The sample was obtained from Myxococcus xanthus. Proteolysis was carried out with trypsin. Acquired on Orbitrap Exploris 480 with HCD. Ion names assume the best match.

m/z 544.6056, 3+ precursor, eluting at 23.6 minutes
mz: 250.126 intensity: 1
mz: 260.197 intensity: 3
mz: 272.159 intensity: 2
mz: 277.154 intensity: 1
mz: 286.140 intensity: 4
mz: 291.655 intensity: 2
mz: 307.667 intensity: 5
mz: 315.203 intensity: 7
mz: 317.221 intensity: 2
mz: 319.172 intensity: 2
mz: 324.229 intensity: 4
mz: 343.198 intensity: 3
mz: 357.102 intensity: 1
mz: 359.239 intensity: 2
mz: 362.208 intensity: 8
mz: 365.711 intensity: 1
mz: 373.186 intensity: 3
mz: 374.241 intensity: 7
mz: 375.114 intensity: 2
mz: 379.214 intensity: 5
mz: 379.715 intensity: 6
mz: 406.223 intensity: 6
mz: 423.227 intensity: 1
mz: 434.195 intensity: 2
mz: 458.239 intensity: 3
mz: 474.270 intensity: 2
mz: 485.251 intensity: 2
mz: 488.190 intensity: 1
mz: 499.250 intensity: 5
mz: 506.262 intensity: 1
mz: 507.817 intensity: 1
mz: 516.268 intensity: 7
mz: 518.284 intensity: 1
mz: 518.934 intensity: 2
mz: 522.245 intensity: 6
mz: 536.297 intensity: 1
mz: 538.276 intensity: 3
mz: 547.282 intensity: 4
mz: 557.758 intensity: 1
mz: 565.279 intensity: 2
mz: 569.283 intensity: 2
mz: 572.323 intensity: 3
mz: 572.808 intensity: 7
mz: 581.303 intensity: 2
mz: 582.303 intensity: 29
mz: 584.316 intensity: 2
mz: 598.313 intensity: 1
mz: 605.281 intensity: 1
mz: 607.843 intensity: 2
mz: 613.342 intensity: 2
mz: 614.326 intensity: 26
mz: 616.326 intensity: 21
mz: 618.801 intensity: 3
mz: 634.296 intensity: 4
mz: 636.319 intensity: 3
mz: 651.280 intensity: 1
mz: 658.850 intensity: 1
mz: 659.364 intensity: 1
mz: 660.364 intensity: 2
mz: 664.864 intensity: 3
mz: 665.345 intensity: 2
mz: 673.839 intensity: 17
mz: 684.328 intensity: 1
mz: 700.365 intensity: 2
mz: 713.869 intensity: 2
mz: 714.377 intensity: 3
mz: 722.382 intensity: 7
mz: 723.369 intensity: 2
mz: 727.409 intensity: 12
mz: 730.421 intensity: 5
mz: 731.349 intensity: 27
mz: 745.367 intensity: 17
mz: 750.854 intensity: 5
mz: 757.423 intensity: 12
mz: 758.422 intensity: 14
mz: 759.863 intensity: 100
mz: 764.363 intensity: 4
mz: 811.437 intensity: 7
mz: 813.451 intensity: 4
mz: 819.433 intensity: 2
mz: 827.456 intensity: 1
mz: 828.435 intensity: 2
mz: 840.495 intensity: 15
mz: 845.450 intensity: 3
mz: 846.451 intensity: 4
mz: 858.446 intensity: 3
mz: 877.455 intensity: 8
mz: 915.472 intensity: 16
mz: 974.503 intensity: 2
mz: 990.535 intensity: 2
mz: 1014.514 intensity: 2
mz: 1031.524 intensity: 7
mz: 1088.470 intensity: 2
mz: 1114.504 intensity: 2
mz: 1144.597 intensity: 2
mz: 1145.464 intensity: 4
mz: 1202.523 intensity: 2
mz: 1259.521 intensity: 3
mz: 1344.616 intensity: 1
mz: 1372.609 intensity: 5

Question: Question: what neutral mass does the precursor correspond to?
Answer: With 1.00728 as the proton mass, (m/z − 1.00728) × 3 = 1630.795 Da.

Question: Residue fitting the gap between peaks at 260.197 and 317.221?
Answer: A residue mass of 57.021, that of glycine (G), matches the observed gap of 57.024.

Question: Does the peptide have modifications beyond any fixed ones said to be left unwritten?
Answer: No, none to report.

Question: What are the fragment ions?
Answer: y(2) +LK = 260.20, y(3) +G = 317.22, y(4) +G = 374.24, y(7) +RAE = 730.42, y(7)++ = 365.71, y(8) +D = 845.45, y(8)++ = 423.23, y(9) +W = 1031.52, y(9)++ = 516.27, y(10) +L = 1144.60, y(10)++ = 572.81, y(11)++ +S = 616.33, y(12)++ +D = 673.84, y(13)++ +D = 731.35, y(14)++ +G = 759.86, b(3) +LGD = 286.14, b(13) = 1372.61, y(9)-NH3 = 1014.51, y(14)-H2O++ = 750.85, a(13) = 1344.62, GDDS internal = 375.11

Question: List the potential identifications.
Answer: {"LGDDSLWDRAEGGLK": "confident"}

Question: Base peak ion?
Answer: The peak at m/z 759.863 comes from y(14)++, that is, the last 14 residues (GDDSLWDRAEGGLK), charge 2+.

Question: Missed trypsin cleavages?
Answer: The enzyme failed to cut after R9, giving a count of 1.

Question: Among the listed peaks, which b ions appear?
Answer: b3 and b13.